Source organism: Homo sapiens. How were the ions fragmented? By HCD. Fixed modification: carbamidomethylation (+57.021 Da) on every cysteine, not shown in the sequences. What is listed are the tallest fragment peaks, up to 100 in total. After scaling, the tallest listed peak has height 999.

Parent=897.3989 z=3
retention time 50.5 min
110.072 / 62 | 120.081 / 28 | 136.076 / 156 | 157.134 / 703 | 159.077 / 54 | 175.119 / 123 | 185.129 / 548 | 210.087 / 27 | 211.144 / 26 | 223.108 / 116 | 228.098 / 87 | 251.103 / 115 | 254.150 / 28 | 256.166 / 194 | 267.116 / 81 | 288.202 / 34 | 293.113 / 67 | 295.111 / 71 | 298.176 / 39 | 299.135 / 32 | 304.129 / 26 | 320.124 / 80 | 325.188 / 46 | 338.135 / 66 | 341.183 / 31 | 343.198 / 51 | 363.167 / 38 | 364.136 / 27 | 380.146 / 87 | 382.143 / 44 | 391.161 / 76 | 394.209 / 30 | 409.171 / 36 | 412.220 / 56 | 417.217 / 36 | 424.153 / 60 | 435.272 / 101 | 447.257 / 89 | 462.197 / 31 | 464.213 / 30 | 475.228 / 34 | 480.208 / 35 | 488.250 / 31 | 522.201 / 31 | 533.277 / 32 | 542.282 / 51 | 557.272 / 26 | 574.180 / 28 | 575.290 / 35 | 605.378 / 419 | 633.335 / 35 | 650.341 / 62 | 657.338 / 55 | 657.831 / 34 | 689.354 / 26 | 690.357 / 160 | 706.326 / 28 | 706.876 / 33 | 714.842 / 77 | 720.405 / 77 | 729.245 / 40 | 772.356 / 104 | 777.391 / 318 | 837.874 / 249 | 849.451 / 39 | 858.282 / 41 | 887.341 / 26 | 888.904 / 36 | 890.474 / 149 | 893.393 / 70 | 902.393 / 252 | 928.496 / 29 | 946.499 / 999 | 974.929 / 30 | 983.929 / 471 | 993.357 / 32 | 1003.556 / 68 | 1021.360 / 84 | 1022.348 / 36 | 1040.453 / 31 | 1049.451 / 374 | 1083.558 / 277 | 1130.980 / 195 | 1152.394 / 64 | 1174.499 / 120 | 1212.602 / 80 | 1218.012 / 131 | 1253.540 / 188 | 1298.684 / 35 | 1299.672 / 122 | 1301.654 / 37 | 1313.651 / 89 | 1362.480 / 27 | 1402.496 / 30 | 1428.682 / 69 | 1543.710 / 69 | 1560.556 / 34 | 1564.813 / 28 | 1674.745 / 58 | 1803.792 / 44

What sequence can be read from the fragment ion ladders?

Precursor m/z 897.3989 at 3+ works out to 2689.175 Da neutral mass.

Reading from the C-terminal end, the y series starts at water plus a proton (19.018):
y1 175.119: +156.101 = R
y2 288.202: +113.083 = L/I
y3 435.272: +147.070 = F
y5 605.378: +170.106 = a gap, perhaps A + V, or G + L/I
y6 720.405: +115.027 = D
y7 849.451: +129.046 = E
y8 946.499: +97.048 = P
y9 1083.558: +137.059 = H
y10 1212.602: +129.044 = E
y11 1313.651: +101.049 = T
y12 1428.682: +115.031 = D
y13 1543.710: +115.028 = D
y14 1674.745: +131.035 = M
y15 1803.792: +129.047 = E
What is left from the last y ion to MH+: 886.39 = a gap that this step does not resolve

From the N-terminus, the b series, with one proton (1.007) as its origin:
b2 185.129: +184.122 = a gap, perhaps A + L/I
b3 256.166: +71.037 = A
b4 343.198: +87.032 = S

b 343.198 plus y 1803.792 differs from the neutral mass plus two protons by 544.20 = a gap that this step does not resolve

So far the sequence reads [184.122 Da]AS[544.20 Da]EMDDTEHPED[170.106 Da]FLR, with masses in place of the unread parts. Mass does not tell L from I, so L stands for either.

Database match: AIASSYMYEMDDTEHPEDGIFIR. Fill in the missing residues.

Gap 184.122 -> AI (184.121)
Gap 544.20 -> SYMY (544.199)
Gap 170.106 -> GI (170.106)
The peptide's calculated mass is 2689.168 Da.

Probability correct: 99%
What each peak is: {"110.072": "imm(H)", "120.081": "imm(F)", "136.076": "imm(Y)", "157.134": "a2", "159.077": "int(AS)", "175.119": "y1", "185.129": "b2", "223.108": "int(SY-CO)", "251.103": "int(SY)", "256.166": "b3", "267.116": "int(YM-CO)", "288.202": "y2", "293.113": "int(YE)", "295.111": "int(YM)", "320.124": "int(SSY-H2O)", "325.188": "b4-H2O", "338.135": "int(SSY)", "343.198": "b4", "382.143": "int(SYM)", "409.171": "int(ASSY)", "412.220": "b5-H2O", "424.153": "int(MYE)", "435.272": "y3", "533.277": "y9-H2O 2+", "542.282": "y9 2+", "605.378": "y5", "706.326": "b7-H2O", "714.842": "y12 2+", "720.405": "y6", "772.356": "y13 2+", "837.874": "y14 2+", "849.451": "y7", "893.393": "y15-H2O 2+", "902.393": "y15 2+", "928.496": "y8-H2O", "946.499": "y8", "974.929": "y16-H2O 2+", "983.929": "y16 2+", "1040.453": "y17-H2O 2+", "1049.451": "y17 2+", "1083.558": "y9", "1130.980": "y18 2+", "1174.499": "y19 2+", "1212.602": "y10", "1218.012": "y20 2+", "1253.540": "y21 2+", "1313.651": "y11", "1428.682": "y12", "1543.710": "y13", "1674.745": "y14", "1803.792": "y15"}